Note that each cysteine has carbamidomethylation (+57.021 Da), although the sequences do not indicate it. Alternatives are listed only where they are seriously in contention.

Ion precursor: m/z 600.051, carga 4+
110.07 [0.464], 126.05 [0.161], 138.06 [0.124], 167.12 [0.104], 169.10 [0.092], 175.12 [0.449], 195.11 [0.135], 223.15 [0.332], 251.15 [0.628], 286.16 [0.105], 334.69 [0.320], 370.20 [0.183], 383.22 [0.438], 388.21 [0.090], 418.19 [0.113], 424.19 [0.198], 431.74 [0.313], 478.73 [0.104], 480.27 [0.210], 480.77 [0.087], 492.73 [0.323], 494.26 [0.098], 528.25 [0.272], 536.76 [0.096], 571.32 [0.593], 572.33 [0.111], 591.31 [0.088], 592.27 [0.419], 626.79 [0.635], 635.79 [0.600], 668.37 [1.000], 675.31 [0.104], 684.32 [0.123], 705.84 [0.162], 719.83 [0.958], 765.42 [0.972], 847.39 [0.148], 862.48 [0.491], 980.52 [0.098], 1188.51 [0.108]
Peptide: HLHVCAEHAQSPAPPPPPALDR
Posterior probability: 0.99
Modified residues: only the fixed ones
Chemical formula: C105H161N33O30S
Monoisotopic mass: 2396.1808 Da
Backbone bonds with an ion: 14 of 21
Ions assigned: H immonium at 110.07 | internal PP-28 at 167.12 | internal PA at 169.10 | y1 at 175.12 | internal PP at 195.11 | a2 at 223.15 | b2 at 251.15 | y5^2 at 286.16 | y6^2 at 334.69 | b3-18 at 370.20 | y7^2 at 383.22 | b3 at 388.21 | b7^2 at 424.19 | y8^2 at 431.74 | y9^2 at 480.27 | b8^2 at 492.73 | internal PPALD at 494.26 | b9^2 at 528.25 | y5 at 571.32 | internal PPPALD at 591.31 | b10^2 at 592.27 | b11-18^2 at 626.79 | b11^2 at 635.79 | y6 at 668.37 | b12-18^2 at 675.31 | b12^2 at 684.32 | b13^2 at 719.83 | y7 at 765.42 | b7 at 847.39 | y8 at 862.48

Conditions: Experimental condition: run type: standard. Spectra were acquired by HCD fragmentation. Material: synthetic peptides.